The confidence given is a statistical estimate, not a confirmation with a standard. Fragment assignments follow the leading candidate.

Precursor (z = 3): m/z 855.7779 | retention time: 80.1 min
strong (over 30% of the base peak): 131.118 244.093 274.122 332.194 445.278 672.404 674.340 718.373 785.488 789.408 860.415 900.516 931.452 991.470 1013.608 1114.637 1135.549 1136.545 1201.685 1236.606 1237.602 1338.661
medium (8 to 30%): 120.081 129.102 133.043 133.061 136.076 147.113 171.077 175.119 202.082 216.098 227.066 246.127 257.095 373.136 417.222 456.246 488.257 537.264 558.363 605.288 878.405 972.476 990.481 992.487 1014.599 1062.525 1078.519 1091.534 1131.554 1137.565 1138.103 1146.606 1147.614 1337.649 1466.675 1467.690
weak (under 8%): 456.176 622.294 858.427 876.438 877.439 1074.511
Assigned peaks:
* 147.113 = y(1) +K
* 332.194 = y(3) +GQ
* 445.278 = y(4) +I
* 558.363 = y(5) +I
* 672.404 = y(6) +N
* 785.488 = y(7) +L
* 900.516 = y(8) +D
* 1013.608 = y(9) +I
* 1114.637 = y(10) +T
* 1201.685 = y(11) +S
* 1146.606 = y(21)^2
* 274.122 = b(2) +IC(cam)
* 605.288 = b(5) +PPH
* 878.405 = b(7) +C(cam)I
* 1062.525 = b(9) +LA
* 129.102 = y(1)-18
* 1138.103 = y(21)-17^2
* 1131.554 = b(10)-18
* 1137.565 = b(21)-17^2
* 246.127 = a(2)
* 202.082 = internal SN
* 216.098 = internal NT
* 456.246 = internal IDLN
* 718.373 = internal PPHC(cam)IL
* 133.043 = imm C(cam)
Possible sequences:
1. IC(cam)PPHC(cam)ILASNTSTIDLNIIGQK	98%
PTMs: carbamidomethylation on C2 and carbamidomethylation on C6
Elemental formula: C110H185N31O35S2
Theoretical neutral mass: 2564.3091 Da
Explained intensity: 45%
Bonds covered: 14 of 22
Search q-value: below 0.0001
Residues the ladder does not order: I1-C2, P3-H5, C6-I7, L8-A9, S10-T12, G21-Q22

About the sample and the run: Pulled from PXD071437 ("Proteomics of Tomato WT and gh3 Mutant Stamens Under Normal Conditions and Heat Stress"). Sample from Solanum lycopersicum. Recorded for this sample: strain: Micro-Tom; material: stamens from 10 mm floral buds. The proteins had been digested by trypsin. Instrument = Q Exactive.